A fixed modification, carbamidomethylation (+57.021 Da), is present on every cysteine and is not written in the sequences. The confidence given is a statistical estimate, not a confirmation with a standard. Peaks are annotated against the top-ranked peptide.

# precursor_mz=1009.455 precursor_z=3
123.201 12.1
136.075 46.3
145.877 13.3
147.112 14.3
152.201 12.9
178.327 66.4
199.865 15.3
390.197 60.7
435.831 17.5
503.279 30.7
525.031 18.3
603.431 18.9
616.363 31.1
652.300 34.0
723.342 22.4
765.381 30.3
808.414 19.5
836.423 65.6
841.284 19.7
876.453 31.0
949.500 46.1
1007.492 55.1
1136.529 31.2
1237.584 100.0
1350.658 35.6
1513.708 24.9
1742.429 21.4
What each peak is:
ion	m/z
y1	147.112
y3	390.197
y4	503.279
y5	616.363
y7	876.453
y8	1007.492
y9	1136.529
y10	1237.584
y11	1350.658
y12	1513.708
b5	652.300
b6	765.381
b7	836.423
b8	949.500
imm Y	136.075
Peptide matches:
#1 LVM[Oxidation]EYLAICDECYITEMEMLLNEK: 99%
Modified residues: oxidation on M3
Calculated monoisotopic mass: 3025.3503 Da
Share of listed intensity explained: 71%
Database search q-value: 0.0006
Neutral mass: 3025.343 Da

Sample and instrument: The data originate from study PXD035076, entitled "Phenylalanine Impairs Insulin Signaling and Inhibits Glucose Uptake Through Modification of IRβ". The sample material stems from Homo sapiens. The sample: strain: HepG2; material: cells; genotype: ectopic expression of FLAG-tagged insulin receptor; extract: anti-FLAG immunoprecipitate of insulin receptor, on-bead trypsin digest. Proteins were digested with trypsin. Run on Orbitrap Fusion Lumos, fragmented with HCD.